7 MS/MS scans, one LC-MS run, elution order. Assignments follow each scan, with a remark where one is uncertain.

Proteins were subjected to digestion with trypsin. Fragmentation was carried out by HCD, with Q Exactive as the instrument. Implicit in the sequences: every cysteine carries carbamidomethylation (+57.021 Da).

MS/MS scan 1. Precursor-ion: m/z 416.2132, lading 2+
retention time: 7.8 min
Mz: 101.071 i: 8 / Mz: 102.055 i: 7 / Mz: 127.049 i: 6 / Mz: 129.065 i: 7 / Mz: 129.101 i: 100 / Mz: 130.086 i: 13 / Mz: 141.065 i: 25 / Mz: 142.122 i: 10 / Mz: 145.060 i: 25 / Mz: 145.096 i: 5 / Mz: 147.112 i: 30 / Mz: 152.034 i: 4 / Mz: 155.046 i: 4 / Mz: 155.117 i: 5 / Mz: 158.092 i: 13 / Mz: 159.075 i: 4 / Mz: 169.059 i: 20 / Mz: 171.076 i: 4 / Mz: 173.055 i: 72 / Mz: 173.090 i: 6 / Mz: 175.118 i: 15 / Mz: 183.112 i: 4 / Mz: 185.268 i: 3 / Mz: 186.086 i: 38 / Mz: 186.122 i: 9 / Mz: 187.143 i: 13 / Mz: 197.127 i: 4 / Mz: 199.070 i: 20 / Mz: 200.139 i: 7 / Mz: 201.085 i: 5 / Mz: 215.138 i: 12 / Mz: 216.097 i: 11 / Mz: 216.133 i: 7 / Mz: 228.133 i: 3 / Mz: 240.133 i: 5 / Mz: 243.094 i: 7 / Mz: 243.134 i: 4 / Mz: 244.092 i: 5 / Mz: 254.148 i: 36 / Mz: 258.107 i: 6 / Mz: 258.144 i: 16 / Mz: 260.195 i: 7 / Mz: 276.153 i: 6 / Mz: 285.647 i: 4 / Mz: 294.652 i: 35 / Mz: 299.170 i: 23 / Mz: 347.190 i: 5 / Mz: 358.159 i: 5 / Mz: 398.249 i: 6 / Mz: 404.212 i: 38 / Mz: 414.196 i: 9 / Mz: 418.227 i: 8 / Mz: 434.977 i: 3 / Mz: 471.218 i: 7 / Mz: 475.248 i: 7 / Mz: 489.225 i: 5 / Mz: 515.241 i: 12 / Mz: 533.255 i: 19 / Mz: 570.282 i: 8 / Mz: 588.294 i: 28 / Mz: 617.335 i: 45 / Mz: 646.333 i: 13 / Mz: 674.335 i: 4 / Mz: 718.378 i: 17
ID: ANIEGAEK
Match confidence: very likely, 95%
PTMs: none
Precursor error: -1.9 ppm
Intensity explained: 40%
Fragment ions: {"102.06": "immonium E", "129.10": "y(1)-H2O", "130.09": "y(1)-NH3", "147.11": "y(1)", "158.09": "a(2)", "169.06": "b(2)-NH3", "186.09": "b(2)", "258.11": "internal EGA", "258.14": "y(2)-H2O", "276.15": "y(2)", "299.17": "b(3)", "347.19": "y(3)", "404.21": "y(4)", "414.20": "internal NIEG", "515.24": "y(5)-H2O", "533.26": "y(5)", "646.33": "y(6)"}

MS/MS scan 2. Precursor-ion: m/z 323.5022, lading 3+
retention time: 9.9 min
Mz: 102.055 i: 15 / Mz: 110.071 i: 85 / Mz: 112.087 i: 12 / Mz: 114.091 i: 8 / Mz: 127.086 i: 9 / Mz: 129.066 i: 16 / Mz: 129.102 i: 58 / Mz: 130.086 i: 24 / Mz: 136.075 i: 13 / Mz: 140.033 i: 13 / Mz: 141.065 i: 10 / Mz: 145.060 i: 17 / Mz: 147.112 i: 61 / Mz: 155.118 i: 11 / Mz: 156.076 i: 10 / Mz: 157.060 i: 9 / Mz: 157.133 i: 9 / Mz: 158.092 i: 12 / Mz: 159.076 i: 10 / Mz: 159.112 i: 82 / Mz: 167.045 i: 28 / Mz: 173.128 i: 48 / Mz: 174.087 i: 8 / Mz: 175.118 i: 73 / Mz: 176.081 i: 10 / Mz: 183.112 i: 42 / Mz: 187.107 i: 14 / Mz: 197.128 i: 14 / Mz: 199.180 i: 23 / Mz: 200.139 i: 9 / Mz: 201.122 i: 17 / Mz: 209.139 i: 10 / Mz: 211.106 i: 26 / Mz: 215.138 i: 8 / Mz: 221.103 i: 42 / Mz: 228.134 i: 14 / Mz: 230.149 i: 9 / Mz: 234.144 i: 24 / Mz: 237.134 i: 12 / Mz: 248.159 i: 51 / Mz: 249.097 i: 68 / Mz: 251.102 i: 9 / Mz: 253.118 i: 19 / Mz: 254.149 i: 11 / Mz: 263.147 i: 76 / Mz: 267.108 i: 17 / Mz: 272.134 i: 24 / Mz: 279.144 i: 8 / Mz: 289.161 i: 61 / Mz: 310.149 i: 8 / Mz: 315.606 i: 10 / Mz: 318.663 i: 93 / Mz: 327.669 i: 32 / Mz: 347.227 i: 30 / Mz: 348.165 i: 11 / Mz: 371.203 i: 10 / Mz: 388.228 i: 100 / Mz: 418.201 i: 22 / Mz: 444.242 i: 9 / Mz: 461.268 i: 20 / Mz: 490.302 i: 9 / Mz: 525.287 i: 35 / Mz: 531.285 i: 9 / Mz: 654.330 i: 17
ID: NSLEHVNR
Match confidence: very likely, 90%
PTMs: none
Precursor error: +1.3 ppm
Intensity explained: 39%
Fragment ions: {"102.06": "immonium E", "110.07": "immonium H", "112.09": "immonium R-NH3", "158.09": "y(1)-NH3", "174.09": "a(2)", "175.12": "y(1)", "263.15": "y(4)²⁺", "272.13": "y(2)-NH3", "289.16": "y(2)", "318.66": "y(5)-H2O²⁺", "327.67": "y(5)²⁺", "371.20": "y(3)-NH3", "388.23": "y(3)", "525.29": "y(4)", "654.33": "y(5)"}

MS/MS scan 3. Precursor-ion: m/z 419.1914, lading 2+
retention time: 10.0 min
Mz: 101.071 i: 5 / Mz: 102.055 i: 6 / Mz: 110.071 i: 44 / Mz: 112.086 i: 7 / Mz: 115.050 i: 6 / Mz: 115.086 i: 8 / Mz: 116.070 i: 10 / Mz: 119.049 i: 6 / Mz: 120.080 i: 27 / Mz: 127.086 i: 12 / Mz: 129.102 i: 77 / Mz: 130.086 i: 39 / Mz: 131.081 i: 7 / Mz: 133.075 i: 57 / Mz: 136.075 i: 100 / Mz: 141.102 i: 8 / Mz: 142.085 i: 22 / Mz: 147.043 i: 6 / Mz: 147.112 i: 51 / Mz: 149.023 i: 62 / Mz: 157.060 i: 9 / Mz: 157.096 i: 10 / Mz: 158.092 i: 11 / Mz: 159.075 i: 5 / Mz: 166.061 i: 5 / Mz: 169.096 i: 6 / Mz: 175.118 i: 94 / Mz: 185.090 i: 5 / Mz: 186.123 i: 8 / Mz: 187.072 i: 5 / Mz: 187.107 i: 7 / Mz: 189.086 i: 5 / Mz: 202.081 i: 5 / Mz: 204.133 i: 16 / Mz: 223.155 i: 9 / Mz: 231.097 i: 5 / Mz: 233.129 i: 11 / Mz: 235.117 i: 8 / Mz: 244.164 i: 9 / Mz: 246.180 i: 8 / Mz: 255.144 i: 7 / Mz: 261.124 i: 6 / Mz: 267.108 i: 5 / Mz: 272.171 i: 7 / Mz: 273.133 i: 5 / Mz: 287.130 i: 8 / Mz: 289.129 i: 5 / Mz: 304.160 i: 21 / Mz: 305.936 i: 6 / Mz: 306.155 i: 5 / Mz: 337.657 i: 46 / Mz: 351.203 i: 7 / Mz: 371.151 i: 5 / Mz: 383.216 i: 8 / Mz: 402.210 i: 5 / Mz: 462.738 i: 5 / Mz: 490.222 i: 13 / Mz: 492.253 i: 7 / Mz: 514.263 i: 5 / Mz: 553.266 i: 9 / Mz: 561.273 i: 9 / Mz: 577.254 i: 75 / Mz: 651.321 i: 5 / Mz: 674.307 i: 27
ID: YPSGEER
Match confidence: likely, 80%
Fragment ions: {"102.06": "immonium E", "112.09": "immonium R-NH3", "136.08": "immonium Y", "158.09": "y(1)-NH3", "175.12": "y(1)", "233.13": "a(2)", "261.12": "b(2)", "287.13": "y(2)-NH3", "289.13": "y(5)²⁺", "304.16": "y(2)", "337.66": "y(6)²⁺", "371.15": "internal PSGE", "490.22": "y(4)", "577.25": "y(5)", "674.31": "y(6)"}

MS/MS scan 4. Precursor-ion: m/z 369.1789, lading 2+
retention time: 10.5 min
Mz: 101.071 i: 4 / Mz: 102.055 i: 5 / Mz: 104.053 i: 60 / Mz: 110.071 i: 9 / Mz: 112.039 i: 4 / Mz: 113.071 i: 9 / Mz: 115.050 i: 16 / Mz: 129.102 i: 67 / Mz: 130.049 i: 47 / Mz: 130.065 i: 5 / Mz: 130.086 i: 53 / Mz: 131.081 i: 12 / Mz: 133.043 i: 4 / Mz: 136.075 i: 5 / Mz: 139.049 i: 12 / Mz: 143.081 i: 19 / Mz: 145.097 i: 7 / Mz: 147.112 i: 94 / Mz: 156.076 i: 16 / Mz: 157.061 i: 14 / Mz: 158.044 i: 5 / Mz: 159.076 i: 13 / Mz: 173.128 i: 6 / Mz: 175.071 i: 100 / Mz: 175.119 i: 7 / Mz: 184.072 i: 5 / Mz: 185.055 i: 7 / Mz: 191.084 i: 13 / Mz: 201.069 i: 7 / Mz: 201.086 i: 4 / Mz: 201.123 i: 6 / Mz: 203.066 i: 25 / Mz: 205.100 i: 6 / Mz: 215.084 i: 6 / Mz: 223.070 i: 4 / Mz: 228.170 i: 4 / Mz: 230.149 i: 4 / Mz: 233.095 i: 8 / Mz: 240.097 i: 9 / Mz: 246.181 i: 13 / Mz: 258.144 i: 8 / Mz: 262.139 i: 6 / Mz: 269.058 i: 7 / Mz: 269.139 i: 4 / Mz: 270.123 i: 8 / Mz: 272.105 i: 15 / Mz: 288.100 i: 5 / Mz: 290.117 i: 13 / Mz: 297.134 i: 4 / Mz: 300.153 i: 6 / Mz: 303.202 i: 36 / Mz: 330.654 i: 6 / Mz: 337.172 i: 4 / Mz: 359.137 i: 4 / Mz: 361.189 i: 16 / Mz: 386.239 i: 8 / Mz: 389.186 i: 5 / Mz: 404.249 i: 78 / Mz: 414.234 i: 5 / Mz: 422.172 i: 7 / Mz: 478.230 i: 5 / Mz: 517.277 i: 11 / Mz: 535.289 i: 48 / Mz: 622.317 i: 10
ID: DSMTGVK
Match confidence: near certain, 98%
PTMs: none
Precursor error: +1.0 ppm
Intensity explained: 68%
Fragment ions: {"104.05": "immonium M", "129.10": "y(1)-H2O", "130.09": "y(1)-NH3", "131.08": "internal TG-CO", "147.11": "y(1)", "159.08": "internal TG", "175.07": "a(2)", "185.06": "b(2)-H2O", "203.07": "b(2)", "205.10": "internal MT-CO", "215.08": "internal MT-H2O", "228.17": "y(2)-H2O", "233.10": "internal MT", "246.18": "y(2)", "258.14": "internal TGV", "272.11": "internal MTG-H2O", "290.12": "internal MTG", "303.20": "y(3)", "386.24": "y(4)-H2O", "389.19": "internal MTGV", "404.25": "y(4)", "517.28": "y(5)-H2O", "535.29": "y(5)", "622.32": "y(6)"}

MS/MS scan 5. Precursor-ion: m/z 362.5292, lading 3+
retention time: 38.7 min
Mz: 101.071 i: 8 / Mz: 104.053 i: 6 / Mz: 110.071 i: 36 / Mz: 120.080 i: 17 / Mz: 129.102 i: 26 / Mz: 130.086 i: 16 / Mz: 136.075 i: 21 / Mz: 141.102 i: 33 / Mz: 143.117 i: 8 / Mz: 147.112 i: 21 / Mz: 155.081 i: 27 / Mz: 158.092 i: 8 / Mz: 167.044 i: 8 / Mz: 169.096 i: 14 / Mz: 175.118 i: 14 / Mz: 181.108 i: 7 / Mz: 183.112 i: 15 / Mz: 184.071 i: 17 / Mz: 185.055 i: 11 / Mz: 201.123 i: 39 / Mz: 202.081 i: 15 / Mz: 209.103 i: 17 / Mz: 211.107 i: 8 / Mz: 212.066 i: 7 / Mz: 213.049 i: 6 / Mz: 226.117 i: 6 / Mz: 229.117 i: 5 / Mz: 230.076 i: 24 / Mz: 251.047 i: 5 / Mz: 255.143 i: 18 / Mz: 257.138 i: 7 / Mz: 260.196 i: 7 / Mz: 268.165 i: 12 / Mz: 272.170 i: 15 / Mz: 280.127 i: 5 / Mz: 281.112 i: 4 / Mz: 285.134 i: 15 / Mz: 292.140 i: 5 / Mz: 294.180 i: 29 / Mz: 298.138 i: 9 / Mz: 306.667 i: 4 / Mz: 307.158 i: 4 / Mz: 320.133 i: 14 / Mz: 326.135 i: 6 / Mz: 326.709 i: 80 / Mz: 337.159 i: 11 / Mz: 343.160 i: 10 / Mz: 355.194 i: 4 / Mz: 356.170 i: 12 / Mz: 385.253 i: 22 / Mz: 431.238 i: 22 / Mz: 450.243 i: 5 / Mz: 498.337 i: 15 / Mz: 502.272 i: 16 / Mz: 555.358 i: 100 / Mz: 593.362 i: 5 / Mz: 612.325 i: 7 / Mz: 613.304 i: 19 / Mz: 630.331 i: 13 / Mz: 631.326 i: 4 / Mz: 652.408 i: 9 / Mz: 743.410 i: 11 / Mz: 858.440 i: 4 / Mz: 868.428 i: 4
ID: INDLQAHFK
Match confidence: near certain, 99%
PTMs: none
Precursor error: -0.7 ppm
Intensity explained: 30%
Fragment ions: {"101.07": "immonium Q", "110.07": "immonium H", "120.08": "immonium F", "129.10": "y(1)-H2O", "130.09": "y(1)-NH3", "147.11": "y(1)", "211.11": "b(2)-NH3", "294.18": "y(2)", "307.16": "y(5)-NH3²⁺", "326.14": "b(3)-NH3", "337.16": "internal QAH", "343.16": "b(3)", "356.17": "internal AHF", "431.24": "y(3)", "450.24": "internal LQAH", "502.27": "y(4)", "613.30": "y(5)-NH3", "630.33": "y(5)", "743.41": "y(6)", "858.44": "y(7)"}

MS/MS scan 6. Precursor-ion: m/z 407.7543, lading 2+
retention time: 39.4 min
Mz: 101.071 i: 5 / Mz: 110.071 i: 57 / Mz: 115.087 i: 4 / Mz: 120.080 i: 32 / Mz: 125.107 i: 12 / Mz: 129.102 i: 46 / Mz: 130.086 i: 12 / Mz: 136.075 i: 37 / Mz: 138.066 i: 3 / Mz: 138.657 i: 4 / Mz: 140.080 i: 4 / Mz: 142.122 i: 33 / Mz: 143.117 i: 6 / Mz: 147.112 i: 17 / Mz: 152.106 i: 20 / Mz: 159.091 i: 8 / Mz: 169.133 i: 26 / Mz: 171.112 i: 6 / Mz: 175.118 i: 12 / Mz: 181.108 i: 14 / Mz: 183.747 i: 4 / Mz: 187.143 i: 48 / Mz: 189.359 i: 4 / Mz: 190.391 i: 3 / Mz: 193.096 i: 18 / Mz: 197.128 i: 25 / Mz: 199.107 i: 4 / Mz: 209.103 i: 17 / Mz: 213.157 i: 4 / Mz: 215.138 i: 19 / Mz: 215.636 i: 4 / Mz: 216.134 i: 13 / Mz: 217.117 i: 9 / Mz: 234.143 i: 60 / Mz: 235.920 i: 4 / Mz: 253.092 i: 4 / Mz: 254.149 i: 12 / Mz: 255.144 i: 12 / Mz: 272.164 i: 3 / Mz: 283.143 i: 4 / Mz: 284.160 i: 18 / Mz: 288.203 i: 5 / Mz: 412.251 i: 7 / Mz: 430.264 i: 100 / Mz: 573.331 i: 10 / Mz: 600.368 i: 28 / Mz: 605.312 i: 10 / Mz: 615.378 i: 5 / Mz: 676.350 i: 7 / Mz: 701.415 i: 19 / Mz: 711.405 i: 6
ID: LTGIPVSK
Match confidence: very likely, 95%
PTMs: none
Precursor error: -2.4 ppm
Intensity explained: 53%
Fragment ions: {"129.10": "y(1)-H2O", "130.09": "y(1)-NH3", "143.12": "internal GI-CO", "147.11": "y(1)", "171.11": "internal GI", "187.14": "a(2)", "197.13": "b(2)-H2O", "215.14": "b(2)", "215.64": "y(4)²⁺", "216.13": "y(2)-H2O", "217.12": "y(2)-NH3", "234.14": "y(2)", "254.15": "b(3)-H2O", "284.16": "internal PVS", "412.25": "y(4)-H2O", "430.26": "y(4)", "600.37": "y(6)", "701.42": "y(7)"}

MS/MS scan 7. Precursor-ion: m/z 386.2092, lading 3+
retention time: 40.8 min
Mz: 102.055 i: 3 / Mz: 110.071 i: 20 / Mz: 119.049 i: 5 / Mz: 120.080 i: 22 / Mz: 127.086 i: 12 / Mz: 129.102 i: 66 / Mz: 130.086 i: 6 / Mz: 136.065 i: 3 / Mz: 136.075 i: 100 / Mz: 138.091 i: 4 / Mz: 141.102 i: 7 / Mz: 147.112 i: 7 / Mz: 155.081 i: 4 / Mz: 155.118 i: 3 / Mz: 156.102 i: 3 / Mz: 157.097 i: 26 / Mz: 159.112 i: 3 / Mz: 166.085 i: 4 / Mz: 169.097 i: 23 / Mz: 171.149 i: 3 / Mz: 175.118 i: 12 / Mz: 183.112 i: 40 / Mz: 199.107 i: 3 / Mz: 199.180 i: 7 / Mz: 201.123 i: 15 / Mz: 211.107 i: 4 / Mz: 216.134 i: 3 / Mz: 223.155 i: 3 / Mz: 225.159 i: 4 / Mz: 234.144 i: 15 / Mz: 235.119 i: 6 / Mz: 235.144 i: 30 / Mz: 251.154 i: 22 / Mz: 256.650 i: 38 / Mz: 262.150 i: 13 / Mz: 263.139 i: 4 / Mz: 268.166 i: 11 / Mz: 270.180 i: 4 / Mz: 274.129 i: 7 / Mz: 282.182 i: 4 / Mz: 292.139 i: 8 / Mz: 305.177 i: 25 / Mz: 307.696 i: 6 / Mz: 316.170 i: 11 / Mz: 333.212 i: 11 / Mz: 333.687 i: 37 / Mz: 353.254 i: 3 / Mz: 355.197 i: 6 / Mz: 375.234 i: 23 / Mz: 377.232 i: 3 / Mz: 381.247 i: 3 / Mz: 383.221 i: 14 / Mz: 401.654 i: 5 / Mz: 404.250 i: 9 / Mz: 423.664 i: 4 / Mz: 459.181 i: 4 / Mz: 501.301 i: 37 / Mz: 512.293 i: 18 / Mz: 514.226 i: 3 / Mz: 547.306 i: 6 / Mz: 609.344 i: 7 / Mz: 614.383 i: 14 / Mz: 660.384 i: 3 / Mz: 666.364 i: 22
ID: not identified